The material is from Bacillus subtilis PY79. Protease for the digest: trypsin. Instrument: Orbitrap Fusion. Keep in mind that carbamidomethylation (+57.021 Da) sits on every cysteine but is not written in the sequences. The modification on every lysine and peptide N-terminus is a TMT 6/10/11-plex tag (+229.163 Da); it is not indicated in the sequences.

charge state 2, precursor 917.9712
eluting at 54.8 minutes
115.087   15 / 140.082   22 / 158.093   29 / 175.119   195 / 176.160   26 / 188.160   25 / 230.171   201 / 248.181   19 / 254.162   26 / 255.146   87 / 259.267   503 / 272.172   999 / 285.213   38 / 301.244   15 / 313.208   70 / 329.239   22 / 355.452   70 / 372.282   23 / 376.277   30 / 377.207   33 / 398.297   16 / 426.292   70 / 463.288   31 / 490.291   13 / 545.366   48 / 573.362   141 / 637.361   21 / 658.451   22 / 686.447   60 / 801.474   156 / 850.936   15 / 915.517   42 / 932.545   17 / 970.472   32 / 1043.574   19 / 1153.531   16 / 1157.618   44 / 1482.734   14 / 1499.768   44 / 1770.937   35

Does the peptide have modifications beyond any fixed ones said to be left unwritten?
Yes, report oxidation on M1.

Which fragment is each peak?
158.093 → y1-NH3
175.119 → y1
230.171 → tag ion
254.162 → y2-H2O
255.146 → y2-NH3
272.172 → y2
377.207 → b1
426.292 → b2-CH4SO
490.291 → b2
573.362 → b3-CH4SO
637.361 → b3
686.447 → b4-CH4SO
801.474 → b5-CH4SO
915.517 → b6-CH4SO
970.472 → y8
1043.574 → b7-CH4SO
1157.618 → b8-CH4SO
1499.768 → b11-CH4SO

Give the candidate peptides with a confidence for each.
M(ox)LFIDNQNINDPR
Confidence in the match: 0.99